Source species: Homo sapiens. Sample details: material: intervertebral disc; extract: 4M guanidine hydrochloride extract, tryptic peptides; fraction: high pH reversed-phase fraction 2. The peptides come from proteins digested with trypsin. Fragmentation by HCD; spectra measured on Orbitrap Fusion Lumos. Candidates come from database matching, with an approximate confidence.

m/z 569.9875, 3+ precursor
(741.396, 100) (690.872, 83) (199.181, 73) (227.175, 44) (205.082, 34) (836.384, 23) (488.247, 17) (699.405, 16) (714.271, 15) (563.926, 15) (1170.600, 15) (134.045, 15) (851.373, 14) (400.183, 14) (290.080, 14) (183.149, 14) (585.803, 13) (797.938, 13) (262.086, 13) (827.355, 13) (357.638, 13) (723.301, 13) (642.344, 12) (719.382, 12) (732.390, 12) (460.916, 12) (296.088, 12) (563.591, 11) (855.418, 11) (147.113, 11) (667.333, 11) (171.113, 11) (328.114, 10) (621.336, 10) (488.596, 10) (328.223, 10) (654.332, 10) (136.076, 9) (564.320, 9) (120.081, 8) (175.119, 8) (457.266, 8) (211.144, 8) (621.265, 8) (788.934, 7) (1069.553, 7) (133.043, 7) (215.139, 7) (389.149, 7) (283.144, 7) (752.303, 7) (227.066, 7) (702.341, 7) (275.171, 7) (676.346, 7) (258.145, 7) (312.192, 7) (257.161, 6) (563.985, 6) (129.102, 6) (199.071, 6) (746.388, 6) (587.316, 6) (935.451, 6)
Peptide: LLTPITTLTSEQIQK with a sodium ion in place of a proton (+21.982 Da) (unlocalised), probability 0.90
Observed mass: 1706.941 Da
Matched peaks:
129.102,y1-H2O
147.113,y1
183.149,internal-PI-CO
199.181,a2
211.144,internal-PI
215.139,internal-LT
227.175,b2
257.161,y2-H2O
258.145,y2-NH3
275.171,y2
312.192,internal-LTP
328.223,b3
460.916,y12+++
563.985,p-H2O+++
564.320,p-H2O+++ M+1
585.803,y10++
642.344,y11++
667.333,y5
690.872,y12++
732.390,y13-H2O++
741.396,y13++
788.934,y14-H2O++
797.938,y14++
855.418,y7
1069.553,y9
1170.600,y10